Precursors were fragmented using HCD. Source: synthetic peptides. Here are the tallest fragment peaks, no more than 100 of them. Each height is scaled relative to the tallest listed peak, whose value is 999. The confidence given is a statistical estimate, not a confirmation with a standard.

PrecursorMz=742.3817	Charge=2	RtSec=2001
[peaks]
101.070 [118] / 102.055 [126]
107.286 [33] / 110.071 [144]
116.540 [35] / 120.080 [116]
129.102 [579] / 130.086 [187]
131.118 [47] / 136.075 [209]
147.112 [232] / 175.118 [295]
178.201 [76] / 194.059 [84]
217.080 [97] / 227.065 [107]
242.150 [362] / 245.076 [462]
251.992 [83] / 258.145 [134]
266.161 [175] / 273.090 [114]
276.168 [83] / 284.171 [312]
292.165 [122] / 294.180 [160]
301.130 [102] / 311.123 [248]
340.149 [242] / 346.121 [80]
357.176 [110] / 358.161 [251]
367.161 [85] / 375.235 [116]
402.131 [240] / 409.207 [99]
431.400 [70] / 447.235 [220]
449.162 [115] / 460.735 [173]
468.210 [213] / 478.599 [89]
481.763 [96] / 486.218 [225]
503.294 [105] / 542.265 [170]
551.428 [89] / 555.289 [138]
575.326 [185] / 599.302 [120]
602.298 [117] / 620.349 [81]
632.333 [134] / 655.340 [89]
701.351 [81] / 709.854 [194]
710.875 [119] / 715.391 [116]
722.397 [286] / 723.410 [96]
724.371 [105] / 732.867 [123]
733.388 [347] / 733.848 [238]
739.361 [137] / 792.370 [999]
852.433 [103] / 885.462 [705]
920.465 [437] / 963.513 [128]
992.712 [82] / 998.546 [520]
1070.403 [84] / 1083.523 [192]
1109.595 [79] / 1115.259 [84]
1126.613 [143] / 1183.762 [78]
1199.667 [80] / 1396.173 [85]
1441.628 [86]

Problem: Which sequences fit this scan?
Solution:
1. EDLQIYFKYHK (firm)

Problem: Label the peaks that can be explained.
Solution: y1+ at 147.112, y2+ at 284.171, y3+ at 447.235, y4+ at 575.326, y5+ at 722.397, y6+ at 885.462, y7+ at 998.546, y8+ at 1126.613, y9++ at 620.349, b2+ at 245.076, b3+ at 358.161, b4+ at 486.218, b5+ at 599.302, y1-H2O+ at 129.102, y1-NH3+ at 130.086, y2-H2O+ at 266.161, y8-NH3++ at 555.289, b2-H2O+ at 227.065, b3-H2O+ at 340.149, b4-H2O+ at 468.210, a1+ at 102.055, a2+ at 217.080, int. LQ at 242.150, int. FK at 276.168, int. KY at 292.165, int. YH at 301.130, int. DLQ at 357.176, int. YFKY at 602.298, imm Q at 101.070, imm H at 110.071, imm F at 120.080, imm Y at 136.075

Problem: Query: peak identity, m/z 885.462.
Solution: m/z 885.462 is labelled y6+, which refers to the last 6 residues (YFKYHK), charge 1+.

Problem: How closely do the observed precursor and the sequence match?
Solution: The calculated m/z is 742.3826, so the error is -1.3 ppm.